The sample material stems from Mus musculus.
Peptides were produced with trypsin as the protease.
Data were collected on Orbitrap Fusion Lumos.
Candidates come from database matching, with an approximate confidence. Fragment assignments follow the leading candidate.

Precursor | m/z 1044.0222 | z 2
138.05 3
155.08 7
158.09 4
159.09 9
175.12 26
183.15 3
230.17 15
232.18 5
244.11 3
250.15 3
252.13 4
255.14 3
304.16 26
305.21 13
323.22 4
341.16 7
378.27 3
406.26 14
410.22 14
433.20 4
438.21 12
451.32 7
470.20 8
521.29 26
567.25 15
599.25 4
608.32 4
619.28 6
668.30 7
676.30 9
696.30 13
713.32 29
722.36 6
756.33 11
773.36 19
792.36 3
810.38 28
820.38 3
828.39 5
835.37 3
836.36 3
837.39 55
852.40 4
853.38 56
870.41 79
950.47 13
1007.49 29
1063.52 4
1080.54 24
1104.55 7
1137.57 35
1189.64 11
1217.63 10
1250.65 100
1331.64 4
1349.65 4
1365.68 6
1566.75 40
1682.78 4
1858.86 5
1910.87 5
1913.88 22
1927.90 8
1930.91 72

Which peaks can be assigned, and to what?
{"155.08": "int(GP)", "158.09": "y1-NH3", "159.09": "imm(W)", "175.12": "y1", "244.11": "int(GW)", "252.13": "int(PPG)", "304.16": "y2", "305.21": "tag ion", "341.16": "int(PGW)", "378.27": "a1", "406.26": "b1", "433.20": "y3", "438.21": "int(PPGW)", "470.20": "int(PGWE)", "521.29": "b2", "567.25": "int(PPGWE)", "599.25": "int(PGWEE)", "608.32": "b3", "619.28": "y4", "676.30": "y5", "696.30": "int(PPGWEE)", "722.36": "b4", "756.33": "y6-NH3", "773.36": "y6", "837.39": "b5", "852.40": "y7-H2O", "853.38": "y7-NH3", "870.41": "y7", "950.47": "b6", "1007.49": "b7", "1063.52": "y9-NH3", "1080.54": "y9", "1104.55": "b8", "1137.57": "y10", "1189.64": "a9", "1217.63": "b9", "1250.65": "y11", "1365.68": "y12", "1566.75": "y14"}

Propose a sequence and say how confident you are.
(+304.21)-TDSNDLGPLPPGWEER
Estimated confidence: 0.99
Next best: n/a

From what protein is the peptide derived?
E3 ubiquitin-protein ligase NEDD4 (Nedd4, P46935), residues 454 to 469.

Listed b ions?
b1, b2, b3, b4, b5, b6, b7, b8 and b9.